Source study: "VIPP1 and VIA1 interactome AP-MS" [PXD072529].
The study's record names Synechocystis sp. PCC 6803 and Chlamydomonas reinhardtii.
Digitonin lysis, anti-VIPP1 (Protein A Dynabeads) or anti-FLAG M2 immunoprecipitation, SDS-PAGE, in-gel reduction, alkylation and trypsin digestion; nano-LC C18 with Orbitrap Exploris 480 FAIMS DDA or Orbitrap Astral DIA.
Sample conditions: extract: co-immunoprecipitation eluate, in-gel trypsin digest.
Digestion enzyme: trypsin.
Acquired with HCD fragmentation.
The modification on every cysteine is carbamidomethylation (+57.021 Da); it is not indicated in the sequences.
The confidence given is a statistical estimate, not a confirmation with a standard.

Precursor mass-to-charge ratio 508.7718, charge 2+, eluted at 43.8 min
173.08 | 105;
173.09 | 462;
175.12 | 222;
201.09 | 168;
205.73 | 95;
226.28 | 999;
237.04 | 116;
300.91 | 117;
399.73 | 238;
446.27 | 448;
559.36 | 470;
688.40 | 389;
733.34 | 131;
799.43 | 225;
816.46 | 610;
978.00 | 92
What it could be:
1) AEQELSALR 99%
Calculated mass: 1015.5298 Da | Bond coverage: 5 of 8 | From protein: Uncharacterized protein (CHLRE_06g271950v5, A0A2K3DNG6) | Precursor neutral mass: 1015.529 Da | Order taken from the database: A1-E2, S6-L8
Fragment annotation:
816.46 → y7
559.36 → y5
173.09 → a2
446.27 → y4
688.40 → y6
399.73 → y7-H2O 2+
799.43 → y7-NH3
175.12 → y1
201.09 → b2